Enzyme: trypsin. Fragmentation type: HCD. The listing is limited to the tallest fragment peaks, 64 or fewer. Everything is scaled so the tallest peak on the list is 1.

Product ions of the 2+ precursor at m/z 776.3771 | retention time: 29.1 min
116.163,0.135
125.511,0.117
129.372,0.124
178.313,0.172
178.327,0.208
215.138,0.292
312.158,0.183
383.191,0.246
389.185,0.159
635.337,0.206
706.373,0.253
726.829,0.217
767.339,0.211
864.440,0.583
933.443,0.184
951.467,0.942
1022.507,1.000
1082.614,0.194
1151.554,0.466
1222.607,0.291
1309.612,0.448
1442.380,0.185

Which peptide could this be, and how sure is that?
ELSAQ[+0.9840]ASSAASTAQTK [99%]

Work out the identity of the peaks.
| m/z | ion |
|---|---|
| 1022.507 | y11+ |
| 951.467 | y10+ |
| 864.440 | y9+ |
| 1151.554 | y12+ |
| 1309.612 | y14+ |
| 215.138 | a2+ |
| 1222.607 | y13+ |
| 706.373 | y7+ |
| 383.191 | b4-H2O+ |
| 635.337 | y6+ |
| 312.158 | b3-H2O+ |

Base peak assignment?
That's y11+ at m/z 1022.507, in other words the last 11 residues (ASSAASTAQTK), charge 1+.

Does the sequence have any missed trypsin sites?
None present.

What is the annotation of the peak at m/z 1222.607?
The signal at m/z 1222.607 corresponds to y13+, namely the last 13 residues (AQASSAASTAQTK), charge 1+.

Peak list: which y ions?
y6, y7, y9, y10, y11, y12, y13 and y14.